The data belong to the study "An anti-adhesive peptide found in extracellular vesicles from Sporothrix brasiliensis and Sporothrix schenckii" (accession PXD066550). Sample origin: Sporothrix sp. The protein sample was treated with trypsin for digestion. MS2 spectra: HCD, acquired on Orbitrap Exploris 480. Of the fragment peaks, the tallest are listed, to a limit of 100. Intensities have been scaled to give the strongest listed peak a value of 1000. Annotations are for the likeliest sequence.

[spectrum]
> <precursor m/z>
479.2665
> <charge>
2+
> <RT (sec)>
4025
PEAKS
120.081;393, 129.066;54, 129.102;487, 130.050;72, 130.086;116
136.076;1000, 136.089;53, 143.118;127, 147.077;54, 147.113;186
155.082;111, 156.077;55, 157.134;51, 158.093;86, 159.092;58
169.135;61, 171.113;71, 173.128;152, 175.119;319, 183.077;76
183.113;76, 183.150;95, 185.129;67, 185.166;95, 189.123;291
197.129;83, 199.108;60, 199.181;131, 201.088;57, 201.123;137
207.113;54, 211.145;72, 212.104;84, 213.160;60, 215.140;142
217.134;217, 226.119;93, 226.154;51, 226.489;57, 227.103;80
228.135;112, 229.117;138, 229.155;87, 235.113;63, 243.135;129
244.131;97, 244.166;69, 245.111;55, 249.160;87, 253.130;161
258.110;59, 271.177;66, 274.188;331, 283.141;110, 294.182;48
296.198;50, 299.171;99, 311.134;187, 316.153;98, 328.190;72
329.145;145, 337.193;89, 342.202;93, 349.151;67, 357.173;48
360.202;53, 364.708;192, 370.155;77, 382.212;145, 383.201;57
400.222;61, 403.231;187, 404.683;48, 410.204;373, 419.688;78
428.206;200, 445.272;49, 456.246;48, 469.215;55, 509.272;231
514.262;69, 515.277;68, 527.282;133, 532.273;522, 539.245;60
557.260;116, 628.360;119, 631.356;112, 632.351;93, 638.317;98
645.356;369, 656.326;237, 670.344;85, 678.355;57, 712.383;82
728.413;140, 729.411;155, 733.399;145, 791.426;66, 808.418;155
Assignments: 189.123 y2 +VA, 201.088 b2 +EA, 258.110 b3 +G, 329.145 b4 +A, 428.206 b5 +V, 527.282 b6 +V, 656.326 b7 +E, 171.113 y2-H2O, 183.077 b2-H2O, 311.134 b4-H2O, 410.204 b5-H2O, 509.272 b6-H2O, 638.317 b7-H2O, 400.222 a5
Top candidate: EAGAVVELVA - confident, 99%
Modifications: none
Elemental formula: C42H72N10O15
Calculated mass: 956.5179 Da
Precursor error: +0.6 ppm
Explained intensity: 17%
Bonds covered: 7 of 9
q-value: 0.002
Residues whose order the peaks leave open: E1-A2, V9-A10